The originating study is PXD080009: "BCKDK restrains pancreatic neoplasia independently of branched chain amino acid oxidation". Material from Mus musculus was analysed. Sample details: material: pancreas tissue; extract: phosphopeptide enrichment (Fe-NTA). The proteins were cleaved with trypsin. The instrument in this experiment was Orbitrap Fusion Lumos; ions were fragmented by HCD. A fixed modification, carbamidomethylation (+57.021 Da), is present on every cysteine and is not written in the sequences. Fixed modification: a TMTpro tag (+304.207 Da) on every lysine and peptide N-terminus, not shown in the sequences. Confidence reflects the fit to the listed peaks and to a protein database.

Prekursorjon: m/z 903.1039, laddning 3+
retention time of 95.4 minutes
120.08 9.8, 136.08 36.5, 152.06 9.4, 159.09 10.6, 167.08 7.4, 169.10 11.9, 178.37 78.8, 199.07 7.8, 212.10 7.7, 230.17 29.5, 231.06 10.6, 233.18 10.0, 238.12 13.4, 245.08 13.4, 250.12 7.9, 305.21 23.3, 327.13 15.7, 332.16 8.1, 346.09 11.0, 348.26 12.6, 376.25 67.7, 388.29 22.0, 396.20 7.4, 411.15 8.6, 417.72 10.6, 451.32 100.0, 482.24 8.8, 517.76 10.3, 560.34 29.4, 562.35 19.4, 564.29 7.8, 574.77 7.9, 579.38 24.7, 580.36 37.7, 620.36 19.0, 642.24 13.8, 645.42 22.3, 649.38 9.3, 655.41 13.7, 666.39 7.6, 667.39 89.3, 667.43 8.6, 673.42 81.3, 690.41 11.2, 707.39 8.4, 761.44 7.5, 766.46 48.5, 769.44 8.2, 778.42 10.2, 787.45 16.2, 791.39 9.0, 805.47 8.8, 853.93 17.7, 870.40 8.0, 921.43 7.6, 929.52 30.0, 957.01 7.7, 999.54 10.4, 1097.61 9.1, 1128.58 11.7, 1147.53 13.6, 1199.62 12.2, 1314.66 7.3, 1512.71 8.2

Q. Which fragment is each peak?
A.
mz,ion
451.32,y1 +K
580.36,y2 +E
667.39,y3 +S
766.46,y4 +V
929.52,y5 +Y
1097.61,y7 +PA
376.25,b1 +A
560.34,b3 +PS
673.42,b4 +L
999.54,b7 +PND
1128.58,b8 +E
1199.62,b9 +A
1314.66,b10 +D
562.35,y2-H2O
649.38,y3-H2O
655.41,b4-H2O
1512.71,b12-H3PO4
348.26,a1
645.42,a4
169.10,PA internal
212.10,PN internal
245.08,DE internal
327.13,PND internal
332.16,PAY internal
642.24,PNDEAD internal
136.08,immonium Y
305.21,tag ion

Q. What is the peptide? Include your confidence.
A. {"APSLPNDEADES(ph)PAYVSEK": "confident, 99%"}